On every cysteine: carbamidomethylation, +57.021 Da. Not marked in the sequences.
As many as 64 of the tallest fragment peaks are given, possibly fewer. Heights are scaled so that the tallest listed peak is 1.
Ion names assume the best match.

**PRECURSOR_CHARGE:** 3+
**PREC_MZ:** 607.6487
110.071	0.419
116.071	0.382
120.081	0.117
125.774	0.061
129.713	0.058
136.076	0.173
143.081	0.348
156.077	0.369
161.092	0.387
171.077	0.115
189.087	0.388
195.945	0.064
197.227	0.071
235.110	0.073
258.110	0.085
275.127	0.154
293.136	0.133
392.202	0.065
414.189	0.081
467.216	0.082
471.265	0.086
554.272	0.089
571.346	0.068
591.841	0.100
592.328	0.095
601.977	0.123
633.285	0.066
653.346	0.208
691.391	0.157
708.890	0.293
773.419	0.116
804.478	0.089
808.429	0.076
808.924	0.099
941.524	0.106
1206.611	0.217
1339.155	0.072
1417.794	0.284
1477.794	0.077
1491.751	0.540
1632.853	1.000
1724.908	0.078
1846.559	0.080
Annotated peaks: 110.071 -> Imm-H, 120.081 -> Imm-F, 156.077 -> y1, 161.092 -> a2, 171.077 -> b2-H2O, 189.087 -> b2, 235.110 -> int SF, 258.110 -> b3-H2O, 275.127 -> y2-H2O, 293.136 -> y2, 392.202 -> y3, 471.265 -> y8++, 591.841 -> y10++, 592.328 -> y5, 601.977 -> p-NH3+++, 691.391 -> y6, 708.890 -> y12++, 773.419 -> y13++, 804.478 -> y7, 808.429 -> y14-NH3++, 808.924 -> y14-NH3++ M+1, 941.524 -> y8, 1632.853 -> y14
Call: STSESFIQHIVSLVHH
Probability correct: 99%
Other candidates: none in contention
PTMs: none
Calculated mass: 1819.9217 Da
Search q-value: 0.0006
Protein match: Bcl-2-associated transcription factor 1 (BCLAF1, Q9NYF8)
Measured neutral mass: 1819.924 Da
Cleavage: one end was not made by the enzyme

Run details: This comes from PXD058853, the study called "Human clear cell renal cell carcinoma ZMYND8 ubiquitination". Taxonomy: Homo sapiens. Experimental condition: strain: HEK293T; material: cell lysate immunoprecipitate; genotype: overexpression of tagged ZMYND8, ubiquitin and SPOP. enzyme=trypsin. Acquired on LTQ Orbitrap Elite. Charge deconvolution was applied to those fragments whose charge was readable.